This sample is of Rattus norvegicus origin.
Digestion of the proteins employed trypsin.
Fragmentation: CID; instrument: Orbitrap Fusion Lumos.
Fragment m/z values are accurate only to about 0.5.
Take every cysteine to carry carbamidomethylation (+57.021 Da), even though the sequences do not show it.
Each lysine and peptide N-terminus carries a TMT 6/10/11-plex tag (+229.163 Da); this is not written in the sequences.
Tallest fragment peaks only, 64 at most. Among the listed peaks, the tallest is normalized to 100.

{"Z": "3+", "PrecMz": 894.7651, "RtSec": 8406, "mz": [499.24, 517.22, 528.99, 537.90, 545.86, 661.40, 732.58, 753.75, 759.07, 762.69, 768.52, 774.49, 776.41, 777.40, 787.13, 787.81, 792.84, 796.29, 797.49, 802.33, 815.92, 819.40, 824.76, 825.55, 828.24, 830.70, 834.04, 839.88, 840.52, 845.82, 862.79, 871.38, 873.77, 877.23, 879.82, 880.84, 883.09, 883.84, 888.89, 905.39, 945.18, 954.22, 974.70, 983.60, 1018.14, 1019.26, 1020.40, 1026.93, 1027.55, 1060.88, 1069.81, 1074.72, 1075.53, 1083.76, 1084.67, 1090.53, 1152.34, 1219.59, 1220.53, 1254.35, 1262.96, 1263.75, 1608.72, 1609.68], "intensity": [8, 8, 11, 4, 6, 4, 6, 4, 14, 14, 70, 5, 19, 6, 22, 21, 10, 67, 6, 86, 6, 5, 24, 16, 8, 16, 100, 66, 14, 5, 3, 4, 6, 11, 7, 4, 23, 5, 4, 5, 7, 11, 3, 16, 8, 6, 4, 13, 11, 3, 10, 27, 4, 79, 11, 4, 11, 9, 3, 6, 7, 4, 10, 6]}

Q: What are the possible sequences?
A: TCVADENAENCDKSIHTLF
Chance of being right: 99%

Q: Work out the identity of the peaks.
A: 499.24 [y4-H2O+], 517.22 [y4+], 537.90 [y7++], 661.40 [b4+], 732.58 [y10++], 768.52 [b16+++], 776.41 [b5+], 777.40 [b5+ M+1], 802.33 [b17+++], 839.88 [b18+++], 888.89 [precursor-H2O+++], 905.39 [b6+], 954.22 [y14++], 983.60 [b13++], 1018.14 [b14-H2O++], 1026.93 [b14++], 1074.72 [y7+], 1075.53 [y7+ M+1], 1083.76 [b15++], 1090.53 [b8+], 1152.34 [b16++], 1219.59 [b9+], 1220.53 [b9+ M+1], 1608.72 [b12+], 1609.68 [b12+ M+1]

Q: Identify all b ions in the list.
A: b4, b5, b6, b8, b9, b12, b13, b14, b15, b16, b17 and b18.